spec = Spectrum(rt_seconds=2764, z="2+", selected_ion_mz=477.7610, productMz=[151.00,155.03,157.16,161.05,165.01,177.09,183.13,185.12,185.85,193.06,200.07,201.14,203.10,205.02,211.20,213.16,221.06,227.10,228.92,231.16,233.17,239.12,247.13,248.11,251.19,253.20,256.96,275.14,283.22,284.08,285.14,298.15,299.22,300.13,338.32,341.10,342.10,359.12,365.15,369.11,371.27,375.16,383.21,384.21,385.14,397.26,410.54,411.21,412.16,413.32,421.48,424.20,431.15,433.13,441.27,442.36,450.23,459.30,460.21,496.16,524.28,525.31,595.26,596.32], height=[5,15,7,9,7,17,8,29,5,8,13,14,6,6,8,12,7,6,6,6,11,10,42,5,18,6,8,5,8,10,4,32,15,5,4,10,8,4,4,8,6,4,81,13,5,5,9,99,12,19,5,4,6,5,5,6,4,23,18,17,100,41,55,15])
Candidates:
* [Gln->pyro-Glu]-QADILAIVE	high
Modified residues: cyclisation to pyroglutamate on the N-terminus
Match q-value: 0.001
Measured neutral mass: 953.507 Da
Order not fixed by the main ion series: Q1-A2, V8-E9
Peak labels:
247.13: y2
183.13: b2
298.15: b3
411.21: b4
524.28: b5
595.26: b6
165.01: b2-H2O
155.03: a2
412.16: b4 isotope
525.31: b5 isotope
596.32: b6 isotope

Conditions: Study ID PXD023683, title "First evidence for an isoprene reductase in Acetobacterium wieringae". Sample details: organism: enrichment culture (Acetobacterium wieringae and Comamonas sp.); material: cells; medium: H2/bicarbonate minimal medium; treatment: no isoprene; time: 10 days. The digesting enzyme was trypsin. Fragmentation was carried out by HCD, with Orbitrap Fusion Lumos as the instrument. Fragment masses are of low resolution, good to about 0.5 m/z.